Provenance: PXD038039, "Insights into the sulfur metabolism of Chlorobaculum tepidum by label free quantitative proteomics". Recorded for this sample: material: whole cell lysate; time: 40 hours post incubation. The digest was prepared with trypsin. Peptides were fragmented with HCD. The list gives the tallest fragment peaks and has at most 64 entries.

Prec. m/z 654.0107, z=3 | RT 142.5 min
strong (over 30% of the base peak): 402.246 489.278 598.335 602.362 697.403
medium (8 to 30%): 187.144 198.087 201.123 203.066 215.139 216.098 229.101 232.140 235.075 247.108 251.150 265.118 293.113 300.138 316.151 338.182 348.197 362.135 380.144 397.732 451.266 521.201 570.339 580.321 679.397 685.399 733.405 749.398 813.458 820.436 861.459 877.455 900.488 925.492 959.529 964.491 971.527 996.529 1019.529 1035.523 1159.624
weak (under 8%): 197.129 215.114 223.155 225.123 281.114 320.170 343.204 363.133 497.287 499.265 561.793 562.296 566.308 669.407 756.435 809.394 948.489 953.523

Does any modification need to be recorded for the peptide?
Modified: yes (oxidation on M13).

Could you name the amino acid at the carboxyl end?
Arginine [R].

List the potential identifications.
VTHLFVPMASGAM[Oxidation]ISGIGR (prob. 99%)

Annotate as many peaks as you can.
ion	m/z
int. VP	197.129
int. ASG-H2O	198.087
b2	201.123
y2-NH3	215.114
int. ASG	216.098
int. HL-CO	223.155
int. PM	229.101
y2	232.140
int. HL	251.150
int. PMA	300.138
b3-H2O	320.170
b3	338.182
int. SGAM[Oxidation]	363.133
b7^2	397.732
y4	402.246
b4	451.266
y5	489.278
int. HLFV	497.287
int. THLF	499.265
b11-H2O^2	561.793
b11-H2O^2 isotope	562.296
a5	570.339
b5-H2O	580.321
b5	598.335
y6	602.362
a6	669.407
b6-H2O	679.397
y7-CH4SO	685.399
b6	697.403
y7	749.398
y8-CH4SO	756.435
y9-CH4SO	813.458
y8	820.436
y9	877.455
y10-CH4SO	900.488
b8	925.492
y10	964.491
y11-CH4SO	971.527
b9	996.529
y11	1035.523